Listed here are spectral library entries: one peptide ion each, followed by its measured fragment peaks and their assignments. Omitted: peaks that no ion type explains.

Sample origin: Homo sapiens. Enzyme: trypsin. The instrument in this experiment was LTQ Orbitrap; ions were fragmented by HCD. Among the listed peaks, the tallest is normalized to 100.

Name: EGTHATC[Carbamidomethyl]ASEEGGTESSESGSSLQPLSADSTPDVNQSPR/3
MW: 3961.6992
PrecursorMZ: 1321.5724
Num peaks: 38
173.1281 3 int SL-CO
175.1189 6 y1
183.1490 13 int PL-CO
201.1232 5 int SL
204.0866 5 b4-H2O^2+
211.1439 8 int PL
272.1713 20 y2
298.1758 7 int PLS
359.2031 14 y3
425.1776 7 b4
484.2409 6 int PLSAD
487.2630 8 y4
496.2145 6 b5
579.2491 5 b6-H2O
584.2734 5 y5-NH3
597.2616 14 b6
601.3036 26 y5
685.7688 4 b14-H2O^2+
700.3730 57 y6
739.2812 6 b7-H2O
757.2945 8 b7
828.3241 7 b8
847.4115 21 y16-H2O^2+
897.3590 4 b9-H2O
912.4528 100 y8
915.3607 5 b9
1013.5037 15 y9
1026.3815 6 b21^2+
1044.4042 7 b10
1100.5356 52 y10
1173.4471 17 b11
1215.5610 32 y11
1230.4642 6 b12
1286.5980 27 y12
1373.6201 31 y13
1486.7089 7 y14
1517.5757 5 b15
1583.7649 42 y15
Confidence: 0.99

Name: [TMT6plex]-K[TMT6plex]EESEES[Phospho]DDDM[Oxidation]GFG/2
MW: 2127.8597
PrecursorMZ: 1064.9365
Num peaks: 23
120.0802 10 immonium F
223.1071 4 y2
230.1699 20 tag ion
352.1318 4 int M[Oxidation]GF
427.1651 3 y4
559.4310 4 a1
587.4269 14 b1
630.3297 18 b7-H3PO4^2+
687.8432 53 b8-H3PO4^2+
716.4689 11 b2
745.3552 41 b9-H3PO4^2+
802.8690 100 b10-H3PO4^2+
817.5169 7 a3
845.5090 13 b3
851.8621 4 b10^2+
852.3597 7 b10^2+ isotope
876.3900 18 b11-H3PO4^2+
904.8947 19 b12-H3PO4^2+
932.5436 9 b4
1015.9461 25 p-H3PO4^2+
1033.5947 3 a5
1061.5853 17 b5
1190.6346 4 b6
Confidence: 0.99